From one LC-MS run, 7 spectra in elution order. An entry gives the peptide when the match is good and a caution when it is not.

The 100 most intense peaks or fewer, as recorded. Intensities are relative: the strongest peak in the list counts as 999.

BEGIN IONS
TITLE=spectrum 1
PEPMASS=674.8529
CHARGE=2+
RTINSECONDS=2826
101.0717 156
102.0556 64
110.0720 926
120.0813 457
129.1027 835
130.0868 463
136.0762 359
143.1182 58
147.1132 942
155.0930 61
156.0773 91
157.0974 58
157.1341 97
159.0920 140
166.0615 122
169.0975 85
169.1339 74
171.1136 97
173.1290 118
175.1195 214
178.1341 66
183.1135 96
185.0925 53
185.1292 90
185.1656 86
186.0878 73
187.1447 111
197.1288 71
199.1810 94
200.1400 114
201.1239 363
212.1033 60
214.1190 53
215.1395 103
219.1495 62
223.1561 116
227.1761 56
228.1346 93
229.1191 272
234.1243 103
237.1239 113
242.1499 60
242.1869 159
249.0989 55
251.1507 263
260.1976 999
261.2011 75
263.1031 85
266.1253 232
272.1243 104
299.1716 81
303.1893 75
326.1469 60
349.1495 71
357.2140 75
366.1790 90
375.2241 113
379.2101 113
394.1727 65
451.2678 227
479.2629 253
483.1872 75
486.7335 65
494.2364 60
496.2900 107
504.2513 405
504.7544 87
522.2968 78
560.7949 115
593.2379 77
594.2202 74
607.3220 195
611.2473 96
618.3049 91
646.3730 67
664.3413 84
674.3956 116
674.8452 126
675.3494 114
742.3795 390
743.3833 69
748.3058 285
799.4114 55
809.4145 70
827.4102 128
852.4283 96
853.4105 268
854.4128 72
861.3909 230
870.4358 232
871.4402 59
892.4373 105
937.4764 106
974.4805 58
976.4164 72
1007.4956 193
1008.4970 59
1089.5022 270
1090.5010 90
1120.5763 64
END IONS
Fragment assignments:
147.1132: y1
260.1976: y2
375.2241: y3
522.2968: y4
742.3795: y6
870.4358: y7
1007.4956: y8
504.2513: y8++
1120.5763: y9
560.7949: y9++
618.3049: y10++
229.1191: b2
479.2629: b4
607.3220: b5
664.3413: b6
827.4102: b7
974.4805: b8
1089.5022: b9
129.1027: y1-H2O
130.0868: y1-NH3
242.1869: y2-H2O
357.2140: y3-H2O
852.4283: y7-H2O
853.4105: y7-NH3
201.1239: a2
451.2678: a4
799.4114: a7
186.0878: internal QG
223.1561: internal IH-CO
251.1507: internal IH
263.1031: internal FD
266.1253: internal HQ
349.1495: internal QGY
366.1790: internal DIH
379.2101: internal IHQ
483.1872: internal GYFD
494.2364: internal DIHQ
101.0717: Imm-Q
110.0720: Imm-H
120.0813: Imm-F
136.0762: Imm-Y
261.2011: y2 M+1
504.7544: y8++ M+1
743.3833: y6 M+1
854.4128: y7-NH3 M+1
871.4402: y7 M+1
1008.4970: y8 M+1
1090.5010: b9 M+1
Leading candidate: LDIHQGYFDLK - secure, 99%
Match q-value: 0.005

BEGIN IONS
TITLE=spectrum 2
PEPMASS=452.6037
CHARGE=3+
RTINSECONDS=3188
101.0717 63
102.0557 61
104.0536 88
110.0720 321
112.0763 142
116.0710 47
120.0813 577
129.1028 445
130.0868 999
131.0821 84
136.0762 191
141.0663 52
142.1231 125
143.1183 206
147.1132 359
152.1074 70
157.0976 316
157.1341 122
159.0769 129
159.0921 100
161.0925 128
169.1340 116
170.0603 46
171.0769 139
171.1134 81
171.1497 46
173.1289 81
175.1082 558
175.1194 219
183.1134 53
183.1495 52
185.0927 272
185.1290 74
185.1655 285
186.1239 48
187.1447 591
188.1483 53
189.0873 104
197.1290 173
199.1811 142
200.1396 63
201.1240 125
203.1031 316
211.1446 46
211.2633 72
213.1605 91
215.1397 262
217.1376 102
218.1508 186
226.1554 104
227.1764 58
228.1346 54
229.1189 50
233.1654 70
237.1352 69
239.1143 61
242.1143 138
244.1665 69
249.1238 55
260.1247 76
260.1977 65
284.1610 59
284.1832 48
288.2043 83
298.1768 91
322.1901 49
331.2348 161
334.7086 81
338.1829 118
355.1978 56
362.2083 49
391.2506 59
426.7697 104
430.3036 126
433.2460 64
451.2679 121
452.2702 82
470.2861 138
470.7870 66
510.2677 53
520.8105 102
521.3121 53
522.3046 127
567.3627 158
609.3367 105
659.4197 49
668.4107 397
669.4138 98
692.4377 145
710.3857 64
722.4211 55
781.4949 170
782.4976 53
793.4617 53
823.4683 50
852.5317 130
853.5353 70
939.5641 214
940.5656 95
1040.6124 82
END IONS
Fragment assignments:
147.1132: y1
218.1508: y2
331.2348: y3
430.3036: y4
567.3627: y5
284.1832: y5++
668.4107: y6
334.7086: y6++
781.4949: y7
391.2506: y7++
852.5317: y8
426.7697: y8++
939.5641: y9
470.2861: y9++
1040.6124: y10
520.8105: y10++
203.1031: b2
129.1028: y1-H2O
130.0868: y1-NH3
200.1396: y2-H2O
201.1240: y2-NH3
185.0927: b2-H2O
298.1768: b3-H2O
175.1082: a2
242.1143: internal TSA-H2O
260.1247: internal TSA
338.1829: internal THV
451.2679: internal ITHV
110.0720: Imm-H
470.7870: y9++ M+1
521.3121: y10++ M+1
669.4138: y6 M+1
782.4976: y7 M+1
853.5353: y8 M+1
940.5656: y9 M+1
Leading candidate: TTLTSAITHVLAK - favoured, 75%

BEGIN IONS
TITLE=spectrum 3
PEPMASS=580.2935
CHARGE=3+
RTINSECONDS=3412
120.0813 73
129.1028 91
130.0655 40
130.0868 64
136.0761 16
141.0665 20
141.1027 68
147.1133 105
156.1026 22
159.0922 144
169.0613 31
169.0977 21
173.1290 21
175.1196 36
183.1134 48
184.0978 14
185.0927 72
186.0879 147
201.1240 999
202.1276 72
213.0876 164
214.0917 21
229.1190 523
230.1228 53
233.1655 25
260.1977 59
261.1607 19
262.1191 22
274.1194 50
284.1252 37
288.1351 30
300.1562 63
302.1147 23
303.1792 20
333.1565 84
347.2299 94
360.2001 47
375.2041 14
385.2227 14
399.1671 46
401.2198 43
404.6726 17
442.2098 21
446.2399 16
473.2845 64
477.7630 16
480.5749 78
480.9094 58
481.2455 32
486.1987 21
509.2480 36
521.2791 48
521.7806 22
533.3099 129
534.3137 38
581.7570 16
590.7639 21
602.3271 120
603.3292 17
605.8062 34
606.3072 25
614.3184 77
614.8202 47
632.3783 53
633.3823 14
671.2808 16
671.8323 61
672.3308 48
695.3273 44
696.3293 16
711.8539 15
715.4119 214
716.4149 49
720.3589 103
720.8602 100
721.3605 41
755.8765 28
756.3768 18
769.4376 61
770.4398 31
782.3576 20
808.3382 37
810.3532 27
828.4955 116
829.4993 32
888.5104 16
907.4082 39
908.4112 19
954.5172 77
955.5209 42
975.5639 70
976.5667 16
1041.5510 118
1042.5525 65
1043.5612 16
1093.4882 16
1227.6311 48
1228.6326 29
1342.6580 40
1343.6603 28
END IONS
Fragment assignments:
147.1133: y1
260.1977: y2
347.2299: y3
533.3099: y4
632.3783: y5
769.4376: y6
385.2227: y6++
954.5172: y8
477.7630: y8++
1041.5510: y9
521.2791: y9++
1227.6311: y10
614.3184: y10++
1342.6580: y11
671.8323: y11++
720.3589: y12++
480.5749: y12+++
755.8765: y13++
229.1190: b2
300.1562: b3
129.1028: y1-H2O
130.0868: y1-NH3
605.8062: y10-NH3++
201.1240: a2
141.1027: internal AP-CO
169.0977: internal AP
185.0927: internal PD-CO
186.0879: internal GQ
213.0876: internal PD
274.1194: internal WS
284.1252: internal APD
302.1147: internal DW
399.1671: internal PDW
486.1987: internal PDWS
671.2808: internal PDWSGQ
159.0922: Imm-W
202.1276: a2 M+1
214.0917: internal PD M+1
230.1228: b2 M+1
480.9094: y12+++ M+1
481.2455: y12+++ M+2
521.7806: y9++ M+1
534.3137: y4 M+1
606.3072: y10-NH3++ M+1
614.8202: y10++ M+1
633.3823: y5 M+1
672.3308: y11++ M+1
720.8602: y12++ M+1
721.3605: y12++ M+2
756.3768: y13++ M+1
770.4398: y6 M+1
955.5209: y8 M+1
1042.5525: y9 M+1
1043.5612: y9 M+2
1228.6326: y10 M+1
1343.6603: y11 M+1
Leading candidate: DLAPDWSGQHVWSLK - favoured, 75%

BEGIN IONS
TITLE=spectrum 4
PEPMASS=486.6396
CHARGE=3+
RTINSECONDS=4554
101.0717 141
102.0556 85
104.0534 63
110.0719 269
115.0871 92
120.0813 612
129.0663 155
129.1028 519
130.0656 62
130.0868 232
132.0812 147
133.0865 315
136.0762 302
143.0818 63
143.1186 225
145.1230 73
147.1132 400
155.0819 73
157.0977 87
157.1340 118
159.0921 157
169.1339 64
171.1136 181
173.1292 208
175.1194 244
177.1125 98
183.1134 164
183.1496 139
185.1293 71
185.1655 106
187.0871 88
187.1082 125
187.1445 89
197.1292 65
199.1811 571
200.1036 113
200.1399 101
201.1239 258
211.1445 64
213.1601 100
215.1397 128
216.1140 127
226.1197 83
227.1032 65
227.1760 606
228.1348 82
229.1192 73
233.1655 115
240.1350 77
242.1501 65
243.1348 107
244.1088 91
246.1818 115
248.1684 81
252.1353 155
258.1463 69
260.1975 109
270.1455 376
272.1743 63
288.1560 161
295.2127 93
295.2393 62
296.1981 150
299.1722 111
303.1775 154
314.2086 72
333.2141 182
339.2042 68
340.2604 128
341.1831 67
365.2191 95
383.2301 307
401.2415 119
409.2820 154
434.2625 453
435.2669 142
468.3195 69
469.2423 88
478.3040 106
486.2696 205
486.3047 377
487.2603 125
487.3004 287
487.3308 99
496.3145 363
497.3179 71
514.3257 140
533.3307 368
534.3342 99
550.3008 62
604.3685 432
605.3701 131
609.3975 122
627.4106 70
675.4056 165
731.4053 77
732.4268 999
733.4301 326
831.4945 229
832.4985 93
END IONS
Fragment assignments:
147.1132: y1
246.1818: y2
333.2141: y3
434.2625: y4
604.3685: y6
675.4056: y7
732.4268: y8
227.1760: b2
340.2604: b3
514.3257: b5
627.4106: b6
129.1028: y1-H2O
130.0868: y1-NH3
550.3008: y12-NH3++
409.2820: b4-H2O
496.3145: b5-H2O
609.3975: b6-H2O
199.1811: a2
226.1197: internal PGA
242.1501: internal AGI
270.1455: internal LSS-H2O
288.1560: internal LSS
296.1981: internal ILS-H2O
299.1722: internal GAGI
314.2086: internal ILS
339.2042: internal IPGA
401.2415: internal ILSS
435.2669: y4 M+1
497.3179: b5-H2O M+1
605.3701: y6 M+1
733.4301: y8 M+1
Leading candidate: IILSSIPGAGITSVK with an M+2 precursor - probable, 90%
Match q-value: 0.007

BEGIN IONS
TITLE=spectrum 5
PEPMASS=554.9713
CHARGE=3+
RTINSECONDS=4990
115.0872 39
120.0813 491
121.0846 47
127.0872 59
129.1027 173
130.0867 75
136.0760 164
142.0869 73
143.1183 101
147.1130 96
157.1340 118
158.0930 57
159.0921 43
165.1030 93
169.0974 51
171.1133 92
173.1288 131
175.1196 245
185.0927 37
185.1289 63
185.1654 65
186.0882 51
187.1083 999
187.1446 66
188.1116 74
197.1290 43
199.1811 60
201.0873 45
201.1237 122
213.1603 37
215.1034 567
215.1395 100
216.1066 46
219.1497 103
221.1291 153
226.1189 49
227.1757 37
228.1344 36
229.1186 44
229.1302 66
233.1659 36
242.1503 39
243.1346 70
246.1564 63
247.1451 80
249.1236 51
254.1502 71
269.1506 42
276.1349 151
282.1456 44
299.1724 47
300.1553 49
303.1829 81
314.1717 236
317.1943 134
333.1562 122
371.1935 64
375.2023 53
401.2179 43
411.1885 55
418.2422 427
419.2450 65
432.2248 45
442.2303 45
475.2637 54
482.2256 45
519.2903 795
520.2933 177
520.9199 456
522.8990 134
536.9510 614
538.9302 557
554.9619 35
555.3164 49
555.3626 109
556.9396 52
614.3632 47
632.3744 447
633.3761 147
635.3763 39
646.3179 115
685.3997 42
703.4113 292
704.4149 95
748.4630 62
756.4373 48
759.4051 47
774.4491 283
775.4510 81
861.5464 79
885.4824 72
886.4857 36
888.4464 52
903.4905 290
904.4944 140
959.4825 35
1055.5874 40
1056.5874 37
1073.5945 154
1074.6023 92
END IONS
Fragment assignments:
175.1196: y1
246.1564: y2
317.1943: y3
418.2422: y4
519.2903: y5
632.3744: y6
703.4113: y7
774.4491: y8
903.4905: y9
1073.5945: y11
215.1034: b2
314.1717: b3
646.3179: b6
759.4051: b7
888.4464: b8
959.4825: b9
158.0930: y1-NH3
229.1302: y2-NH3
401.2179: y4-NH3
614.3632: y6-H2O
685.3997: y7-H2O
756.4373: y8-H2O
885.4824: y9-H2O
1055.5874: y11-H2O
187.1083: a2
143.1183: internal GI-CO
157.1340: internal AL-CO
171.1133: internal GI
185.1289: internal AL
186.0882: internal QG
187.1446: internal LT-CO
197.1290: internal LT-H2O
201.0873: internal EA
215.1395: internal LT
219.1497: internal VF-CO
243.1346: internal IE
247.1451: internal VF
276.1349: internal FQ
282.1456: internal GIE-H2O
299.1724: internal QGI
300.1553: internal GIE
333.1562: internal FQG
371.1935: internal GIEA
375.2023: internal VFQ
432.2248: internal VFQG
120.0813: Imm-F
121.0846: Imm-F M+1
188.1116: a2 M+1
216.1066: b2 M+1
419.2450: y4 M+1
520.2933: y5 M+1
633.3761: y6 M+1
704.4149: y7 M+1
775.4510: y8 M+1
886.4857: y9-H2O M+1
904.4944: y9 M+1
1056.5874: y11-H2O M+1
1074.6023: y11 M+1
Leading candidate: DVVFQGIEAALTTAAR with an M+1 precursor - secure, 99%
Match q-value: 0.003

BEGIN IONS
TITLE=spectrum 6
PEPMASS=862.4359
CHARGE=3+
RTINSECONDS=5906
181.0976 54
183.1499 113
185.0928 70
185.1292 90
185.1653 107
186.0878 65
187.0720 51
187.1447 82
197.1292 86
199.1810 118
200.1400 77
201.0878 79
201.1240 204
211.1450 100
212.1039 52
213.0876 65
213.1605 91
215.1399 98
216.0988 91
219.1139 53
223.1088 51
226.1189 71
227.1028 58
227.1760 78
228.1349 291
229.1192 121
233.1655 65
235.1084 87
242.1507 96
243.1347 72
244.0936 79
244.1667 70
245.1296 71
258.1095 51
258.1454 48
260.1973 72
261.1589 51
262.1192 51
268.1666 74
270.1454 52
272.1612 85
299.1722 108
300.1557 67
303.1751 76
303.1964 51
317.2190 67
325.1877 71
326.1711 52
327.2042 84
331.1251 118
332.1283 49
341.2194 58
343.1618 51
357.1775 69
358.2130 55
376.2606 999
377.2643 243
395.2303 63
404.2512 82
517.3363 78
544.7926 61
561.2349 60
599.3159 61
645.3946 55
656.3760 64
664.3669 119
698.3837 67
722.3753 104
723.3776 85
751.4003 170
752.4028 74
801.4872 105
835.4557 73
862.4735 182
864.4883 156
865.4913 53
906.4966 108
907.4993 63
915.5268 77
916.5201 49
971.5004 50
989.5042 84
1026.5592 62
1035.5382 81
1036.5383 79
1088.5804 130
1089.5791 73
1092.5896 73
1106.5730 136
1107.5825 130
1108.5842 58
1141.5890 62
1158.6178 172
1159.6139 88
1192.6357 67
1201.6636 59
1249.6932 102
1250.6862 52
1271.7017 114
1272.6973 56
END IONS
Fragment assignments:
260.1973: y2
317.2190: y3
722.3753: y6
835.4557: y7
906.4966: y8
1035.5382: y9
1106.5730: y10
216.0988: b2
331.1251: b3
561.2349: b5
332.1283: b3 M+1
723.3776: y6 M+1
907.4993: y8 M+1
1036.5383: y9 M+1
1107.5825: y10 M+1
1108.5842: y10 M+2
Leading candidate: TNDMVGDGTSTATLLAEAIFEEGIK with an M+2 precursor - uncertain, 45%; or TNDMVGDGTSTATLLAEAIFEEGLK with an M+2 precursor - uncertain, 45%

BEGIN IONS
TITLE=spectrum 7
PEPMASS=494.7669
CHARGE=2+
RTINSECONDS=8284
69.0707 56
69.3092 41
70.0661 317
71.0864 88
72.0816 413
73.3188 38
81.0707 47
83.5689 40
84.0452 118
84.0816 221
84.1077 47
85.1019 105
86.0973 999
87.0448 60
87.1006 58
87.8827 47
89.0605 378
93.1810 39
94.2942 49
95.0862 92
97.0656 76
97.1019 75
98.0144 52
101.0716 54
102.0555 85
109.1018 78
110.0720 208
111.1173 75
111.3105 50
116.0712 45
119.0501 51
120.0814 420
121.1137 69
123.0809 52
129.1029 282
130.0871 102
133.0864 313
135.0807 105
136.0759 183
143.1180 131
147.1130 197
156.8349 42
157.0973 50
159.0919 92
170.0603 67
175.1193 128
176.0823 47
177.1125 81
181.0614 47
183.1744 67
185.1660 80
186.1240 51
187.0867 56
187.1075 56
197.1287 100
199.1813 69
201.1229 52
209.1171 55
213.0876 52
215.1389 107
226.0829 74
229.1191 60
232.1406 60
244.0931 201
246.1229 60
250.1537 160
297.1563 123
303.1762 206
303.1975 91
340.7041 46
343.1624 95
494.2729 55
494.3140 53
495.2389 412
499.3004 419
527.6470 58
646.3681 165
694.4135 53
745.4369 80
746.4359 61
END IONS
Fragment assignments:
175.1193: y1
232.1406: y2
303.1762: y3
499.3004: y5
250.1537: y5++
646.3681: y6
745.4369: y7
244.0931: b2
343.1624: b3
226.0829: b2-H2O
102.0555: a1
70.0661: Imm-P
72.0816: Imm-V
84.0452: Imm-E-H2O
120.0814: Imm-F
746.4359: y7 M+1
Leading candidate: ENVFPVAGR - favoured, 75%

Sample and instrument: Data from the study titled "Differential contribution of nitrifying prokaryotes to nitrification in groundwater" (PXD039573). Sample conditions: material: groundwater filter biomass (0.2 µm); setting: karstic carbonate rock aquifer groundwater; extract: phenol-chloroform protein extract, in-gel tryptic digest. Digestion was done with trypsin. Run on Q Exactive HF, fragmented with HCD.